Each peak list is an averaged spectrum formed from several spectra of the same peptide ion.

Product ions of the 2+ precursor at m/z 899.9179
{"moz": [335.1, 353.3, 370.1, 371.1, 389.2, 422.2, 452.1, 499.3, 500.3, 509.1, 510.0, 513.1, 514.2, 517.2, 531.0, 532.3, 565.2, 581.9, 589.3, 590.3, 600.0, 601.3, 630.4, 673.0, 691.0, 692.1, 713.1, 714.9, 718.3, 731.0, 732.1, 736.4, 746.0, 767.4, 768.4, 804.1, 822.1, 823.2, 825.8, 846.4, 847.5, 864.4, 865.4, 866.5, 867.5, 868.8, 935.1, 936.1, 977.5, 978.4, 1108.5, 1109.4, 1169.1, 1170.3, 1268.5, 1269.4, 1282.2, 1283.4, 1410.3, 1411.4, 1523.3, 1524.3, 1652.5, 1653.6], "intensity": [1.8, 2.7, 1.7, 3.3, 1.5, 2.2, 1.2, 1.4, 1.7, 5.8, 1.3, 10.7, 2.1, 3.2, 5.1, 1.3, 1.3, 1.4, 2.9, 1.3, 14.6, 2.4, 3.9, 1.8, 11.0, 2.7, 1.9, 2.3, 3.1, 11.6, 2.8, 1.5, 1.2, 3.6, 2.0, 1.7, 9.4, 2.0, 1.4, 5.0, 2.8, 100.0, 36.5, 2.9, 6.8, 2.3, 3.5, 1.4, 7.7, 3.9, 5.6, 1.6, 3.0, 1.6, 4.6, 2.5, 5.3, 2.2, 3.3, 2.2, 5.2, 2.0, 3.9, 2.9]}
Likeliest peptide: Q(-17.03)GTTC(+57.02)C(+57.02)MIPHLQIEK
Reliability: almost certain, 99%
Modifications: cyclisation to pyroglutamate on Q1, carbamidomethylation on C5 and carbamidomethylation on C6; Molecular formula: C75H123N21O24S3; Calculated mass: 1797.8212 Da; Intensity explained: 69%; Stretches of unproven order: Q1-T4, Q12-E14
Fragment ions: {"513.1": "b5-H2O", "517.2": "y4", "531.0": "b5", "630.4": "y5", "691.0": "b6", "692.1": "b6 M+1", "714.9": "y11^2+", "767.4": "y6", "768.4": "y6 M+1", "822.1": "b7", "823.2": "b7 M+1", "846.4": "y7-H2O", "847.5": "y7-H2O M+1", "864.4": "y7", "865.4": "y7 M+1", "935.1": "b8", "936.1": "b8 M+1", "977.5": "y8", "978.4": "y8 M+1", "1108.5": "y9", "1109.4": "y9 M+1", "1268.5": "y10", "1269.4": "y10 M+1", "1282.2": "b11", "1652.5": "b14", "1653.6": "b14 M+1"}

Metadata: Taxon: Escherichia coli. The method of fragmentation was CID. The fragment scans are low resolution (about ±0.5 m/z).